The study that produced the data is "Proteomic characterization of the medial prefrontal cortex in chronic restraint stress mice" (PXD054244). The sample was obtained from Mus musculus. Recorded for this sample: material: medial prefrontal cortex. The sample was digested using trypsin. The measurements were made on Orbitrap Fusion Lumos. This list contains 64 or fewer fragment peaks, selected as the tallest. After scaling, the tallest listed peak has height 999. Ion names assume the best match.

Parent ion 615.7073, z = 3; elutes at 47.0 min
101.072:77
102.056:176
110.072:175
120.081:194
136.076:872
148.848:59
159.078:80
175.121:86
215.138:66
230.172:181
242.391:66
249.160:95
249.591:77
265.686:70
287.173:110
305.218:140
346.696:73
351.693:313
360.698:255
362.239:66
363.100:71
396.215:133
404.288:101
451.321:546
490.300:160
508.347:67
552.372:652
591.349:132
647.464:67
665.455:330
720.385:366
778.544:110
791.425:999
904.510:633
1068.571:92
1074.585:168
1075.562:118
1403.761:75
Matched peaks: b5 = 791.425 | imm. Y = 136.076 | y2 = 552.372 | b6 = 904.510 | y1 = 451.321 | b4 = 720.385 | y3 = 665.455 | imm. E = 102.056 | b2 = 490.300 | whole tag = 305.218 | b3 = 591.349 | y4 = 778.544 | imm. Q = 101.072 | b1 = 362.239
Putative peptide: (tmtpro)-GQTEALYILTK(tmtpro) - 99%
Calculated mass: 1844.0904 Da
Share of listed intensity explained: 65%
Precursor neutral mass: 1844.100 Da